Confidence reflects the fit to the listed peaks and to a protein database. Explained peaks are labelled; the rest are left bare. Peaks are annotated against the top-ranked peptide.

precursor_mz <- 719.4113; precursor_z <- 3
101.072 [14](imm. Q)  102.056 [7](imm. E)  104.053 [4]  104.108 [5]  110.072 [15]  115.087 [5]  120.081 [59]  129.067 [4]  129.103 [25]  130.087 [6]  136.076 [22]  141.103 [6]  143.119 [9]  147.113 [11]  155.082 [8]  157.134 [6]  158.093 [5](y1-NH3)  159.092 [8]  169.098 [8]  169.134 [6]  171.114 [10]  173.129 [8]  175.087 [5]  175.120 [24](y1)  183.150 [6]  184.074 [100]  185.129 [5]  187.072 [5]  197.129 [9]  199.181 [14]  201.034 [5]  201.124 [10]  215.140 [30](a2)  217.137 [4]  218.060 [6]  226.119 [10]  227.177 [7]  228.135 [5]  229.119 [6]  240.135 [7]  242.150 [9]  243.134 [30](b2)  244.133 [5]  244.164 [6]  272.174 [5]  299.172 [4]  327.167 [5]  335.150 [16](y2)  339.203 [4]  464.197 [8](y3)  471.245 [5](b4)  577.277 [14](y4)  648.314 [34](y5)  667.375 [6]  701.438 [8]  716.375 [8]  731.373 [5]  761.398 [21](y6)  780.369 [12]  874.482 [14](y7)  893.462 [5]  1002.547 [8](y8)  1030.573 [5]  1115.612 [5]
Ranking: {"LELDIDKTLLQLLAIEC(+57.02)R": 0.90}
Chemical formula: C95H166N24O30S; Monoisotopic mass: 2155.1922 Da; Error: +9.2 ppm; Explained intensity: 31%; Bond coverage: 10 of 17; From protein: Chromosome segregation protein (mus-27, Q1K8G8); Species: Neurospora crassa; Order taken from the database: L1-E2, L3-D4, I5-L10

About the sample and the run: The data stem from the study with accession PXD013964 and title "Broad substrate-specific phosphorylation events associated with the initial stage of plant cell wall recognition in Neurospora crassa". Organism: Neurospora crassa. The sample: strain: FGSC 2489; genotype: wild type; medium: Vogel's salts, pre-grown on 2% sucrose; treatment: D-xylose; dose: 2 mM; time: 2 minute. The digestion used trypsin. The peptides were measured on Q Exactive.